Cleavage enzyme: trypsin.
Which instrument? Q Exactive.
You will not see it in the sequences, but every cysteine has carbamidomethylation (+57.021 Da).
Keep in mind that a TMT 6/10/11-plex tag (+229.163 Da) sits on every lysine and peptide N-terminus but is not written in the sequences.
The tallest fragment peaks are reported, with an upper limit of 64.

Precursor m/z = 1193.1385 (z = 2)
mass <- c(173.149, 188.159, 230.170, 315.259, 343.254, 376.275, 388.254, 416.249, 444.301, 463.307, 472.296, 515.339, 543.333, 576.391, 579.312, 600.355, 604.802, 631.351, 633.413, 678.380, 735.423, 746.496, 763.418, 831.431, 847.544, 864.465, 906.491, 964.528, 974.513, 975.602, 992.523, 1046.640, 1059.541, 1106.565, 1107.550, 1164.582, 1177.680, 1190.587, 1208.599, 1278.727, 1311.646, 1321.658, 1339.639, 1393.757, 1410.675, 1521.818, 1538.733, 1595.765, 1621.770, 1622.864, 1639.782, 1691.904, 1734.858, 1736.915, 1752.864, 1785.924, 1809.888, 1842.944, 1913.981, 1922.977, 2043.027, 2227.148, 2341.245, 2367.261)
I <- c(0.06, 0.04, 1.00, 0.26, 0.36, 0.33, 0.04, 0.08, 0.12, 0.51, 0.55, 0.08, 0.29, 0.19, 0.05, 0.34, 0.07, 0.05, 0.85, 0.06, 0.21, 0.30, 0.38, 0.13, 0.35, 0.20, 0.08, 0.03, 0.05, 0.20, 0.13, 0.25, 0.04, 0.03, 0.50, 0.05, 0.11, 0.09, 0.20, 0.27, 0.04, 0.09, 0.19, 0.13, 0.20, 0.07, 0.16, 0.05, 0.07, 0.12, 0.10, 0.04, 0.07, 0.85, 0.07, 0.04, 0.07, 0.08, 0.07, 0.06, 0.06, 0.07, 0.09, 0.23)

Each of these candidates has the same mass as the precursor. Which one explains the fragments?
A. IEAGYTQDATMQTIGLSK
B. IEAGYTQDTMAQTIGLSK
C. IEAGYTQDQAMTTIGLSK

Choice B (IEAGYTQDTMAQTIGLSK).

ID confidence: 99%
Labelled peaks: 230.170 -> intact tag; 315.259 -> a1; 343.254 -> b1; 376.275 -> y1; 444.301 -> a2; 463.307 -> y2; 472.296 -> b2; 515.339 -> a3; 543.333 -> b3; 576.391 -> y3; 600.355 -> b4; 631.351 -> y10-17(2+); 633.413 -> y4; 735.423 -> a5; 746.496 -> y5; 763.418 -> b5; 847.544 -> y6; 864.465 -> b6; 964.528 -> a7; 974.513 -> b7-18; 975.602 -> y7; 992.523 -> b7; 1046.640 -> y8; 1107.550 -> b8; 1177.680 -> y9; 1190.587 -> b9-18; 1208.599 -> b9; 1278.727 -> y10; 1311.646 -> a10; 1339.639 -> b10; 1393.757 -> y11; 1410.675 -> b11; 1521.818 -> y12; 1538.733 -> b12; 1621.770 -> b13-18; 1622.864 -> y13; 1639.782 -> b13; 1734.858 -> b14-18; 1752.864 -> b14; 1785.924 -> y14; 1809.888 -> b15; 1842.944 -> y15; 1913.981 -> y16; 1922.977 -> b16; 2043.027 -> y17